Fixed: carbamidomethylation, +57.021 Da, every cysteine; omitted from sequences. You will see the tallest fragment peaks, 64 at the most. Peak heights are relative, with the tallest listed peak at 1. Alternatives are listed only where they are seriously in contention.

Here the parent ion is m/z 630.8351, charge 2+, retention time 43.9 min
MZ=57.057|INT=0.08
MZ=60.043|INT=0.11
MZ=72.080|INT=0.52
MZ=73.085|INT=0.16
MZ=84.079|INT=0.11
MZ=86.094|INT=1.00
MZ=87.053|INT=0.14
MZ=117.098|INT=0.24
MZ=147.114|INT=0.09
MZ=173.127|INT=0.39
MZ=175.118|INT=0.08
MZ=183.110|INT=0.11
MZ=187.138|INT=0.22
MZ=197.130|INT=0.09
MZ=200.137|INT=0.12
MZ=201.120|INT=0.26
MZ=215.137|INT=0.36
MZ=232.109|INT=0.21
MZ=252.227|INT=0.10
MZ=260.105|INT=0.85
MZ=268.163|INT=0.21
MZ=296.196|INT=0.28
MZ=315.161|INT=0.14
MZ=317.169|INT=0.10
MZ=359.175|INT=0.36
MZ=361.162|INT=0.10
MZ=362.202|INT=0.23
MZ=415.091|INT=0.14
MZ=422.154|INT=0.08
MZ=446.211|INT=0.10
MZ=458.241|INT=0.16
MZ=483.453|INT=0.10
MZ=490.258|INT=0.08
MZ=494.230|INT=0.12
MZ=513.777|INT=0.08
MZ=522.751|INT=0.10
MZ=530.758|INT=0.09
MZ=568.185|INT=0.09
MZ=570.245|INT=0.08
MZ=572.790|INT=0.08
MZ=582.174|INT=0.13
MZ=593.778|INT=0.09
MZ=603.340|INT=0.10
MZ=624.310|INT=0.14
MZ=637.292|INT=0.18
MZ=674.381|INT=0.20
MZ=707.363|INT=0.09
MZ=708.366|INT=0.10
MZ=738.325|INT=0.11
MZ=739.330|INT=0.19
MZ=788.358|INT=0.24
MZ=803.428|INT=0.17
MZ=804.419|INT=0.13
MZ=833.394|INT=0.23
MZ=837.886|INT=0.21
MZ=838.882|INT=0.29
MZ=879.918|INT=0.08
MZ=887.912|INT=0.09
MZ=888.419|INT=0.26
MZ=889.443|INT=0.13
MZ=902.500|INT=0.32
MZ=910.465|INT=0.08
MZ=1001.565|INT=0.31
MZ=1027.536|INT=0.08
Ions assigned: [(147.114, "y1 +K"), (362.202, "y3 +SQ"), (490.258, "y4 +Q"), (603.340, "y5 +L"), (674.381, "y6 +A"), (803.428, "y7 +E"), (902.500, "y8 +V"), (1001.565, "y9 +V"), (260.105, "b2 +VC"), (359.175, "b3 +V"), (458.241, "b4 +V"), (572.790, "y10-NH3++"), (232.109, "a2"), (60.043, "immonium S"), (72.080, "immonium V"), (84.079, "immonium K-NH3"), (86.094, "immonium L/I")]
Top hit: VCVVEALQSQK
Probability: 99%
Next best: nothing close
Calculated mass: 1259.6544 Da; Mass error: +1.0 ppm; Bonds covered: 8 of 10; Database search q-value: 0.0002; Source protein: 14-3-3 protein 4 (L484_008661, W9RXJ7); Residues: 380-390

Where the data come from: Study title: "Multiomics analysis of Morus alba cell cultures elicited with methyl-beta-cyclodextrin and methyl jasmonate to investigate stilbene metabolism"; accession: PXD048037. Sample species: Morus alba. The sample: material: suspension culture cells; extract: total protein, phenol extraction, tryptic digest; time: 72 h. Enzyme used for proteolysis: trypsin. These are CID spectra acquired on 6550 iFunnel Q-TOF LC/MS.